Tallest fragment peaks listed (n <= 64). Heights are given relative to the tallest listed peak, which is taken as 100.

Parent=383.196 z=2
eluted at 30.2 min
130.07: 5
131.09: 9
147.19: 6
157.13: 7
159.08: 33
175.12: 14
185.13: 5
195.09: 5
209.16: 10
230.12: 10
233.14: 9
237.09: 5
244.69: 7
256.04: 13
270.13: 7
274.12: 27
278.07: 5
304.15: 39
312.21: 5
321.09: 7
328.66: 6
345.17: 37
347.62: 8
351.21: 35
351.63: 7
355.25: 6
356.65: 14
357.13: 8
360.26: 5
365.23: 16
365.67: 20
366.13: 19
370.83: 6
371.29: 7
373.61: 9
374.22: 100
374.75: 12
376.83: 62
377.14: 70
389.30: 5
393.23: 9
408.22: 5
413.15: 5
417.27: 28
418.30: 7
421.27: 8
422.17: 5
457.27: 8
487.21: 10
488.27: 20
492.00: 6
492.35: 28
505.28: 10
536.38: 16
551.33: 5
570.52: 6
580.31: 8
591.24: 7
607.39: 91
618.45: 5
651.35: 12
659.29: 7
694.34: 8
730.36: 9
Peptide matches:
#1 ASDFAVR [99%]
PTMs: none
Chemical formula: C33H52N10O11
Bond coverage: 5 of 6
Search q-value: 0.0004
Source protein: D-xylose 1-dehydrogenase (NADP(+), D-xylono-1,5-lactone-forming) (AB1Y20_009577, A0AB34K4M6)
Protein's organism: Prymnesium parvum
Precursor neutral mass: 764.377 Da
Fragment ions:
ion	m/z
y1	175.12
y3	345.17
y4	492.35
y5	607.39
y5^2	304.15
y6	694.34
b2	159.08
b4	421.27
b6	591.24
y1-H2O	157.13
b3-H2O	256.04
a2	131.09
a4	393.23
b3 or y2	274.12
precursor-H2O^2	374.22

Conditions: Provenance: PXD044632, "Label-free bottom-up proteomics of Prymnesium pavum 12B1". Source organism: Prymnesium parvum. The proteins were cleaved with trypsin. Recorded with CID fragmentation (instrument: Orbitrap Fusion). The fragment scans are low resolution (about ±0.5 m/z).